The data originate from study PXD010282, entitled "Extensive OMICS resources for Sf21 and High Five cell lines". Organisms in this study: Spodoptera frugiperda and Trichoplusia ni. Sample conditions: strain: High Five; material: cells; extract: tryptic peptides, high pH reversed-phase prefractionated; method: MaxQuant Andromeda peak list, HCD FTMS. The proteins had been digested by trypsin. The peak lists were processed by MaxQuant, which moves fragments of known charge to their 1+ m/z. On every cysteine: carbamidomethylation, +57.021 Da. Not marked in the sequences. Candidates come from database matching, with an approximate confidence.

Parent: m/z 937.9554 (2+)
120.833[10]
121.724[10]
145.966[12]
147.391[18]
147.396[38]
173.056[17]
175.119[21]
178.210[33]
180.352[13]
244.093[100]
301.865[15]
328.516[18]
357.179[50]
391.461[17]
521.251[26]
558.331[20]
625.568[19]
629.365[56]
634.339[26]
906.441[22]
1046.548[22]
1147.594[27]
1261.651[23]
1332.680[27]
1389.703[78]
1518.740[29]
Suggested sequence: [Carbamyl]-EALEGANTNAQVLNTMR (fairly confident)
Theoretical neutral mass: 1873.8952 Da
Intensity explained: 60%
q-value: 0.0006
Order not shown by the fragments: N9-V12, N14-M16
Peak assignments:
120.833[10] (?)
121.724[10] (?)
145.966[12] (?)
147.391[18] (?)
147.396[38] (?)
173.056[17] (b1)
175.119[21] (y1)
178.210[33] (?)
180.352[13] (?)
244.093[100] (b2)
301.865[15] (?)
328.516[18] (?)
357.179[50] (b3)
391.461[17] (?)
521.251[26] (y4)
558.331[20] (?)
625.568[19] (?)
629.365[56] (?)
634.339[26] (y5)
906.441[22] (?)
1046.548[22] (y9)
1147.594[27] (y10)
1261.651[23] (y11)
1332.680[27] (y12)
1389.703[78] (y13)
1518.740[29] (y14)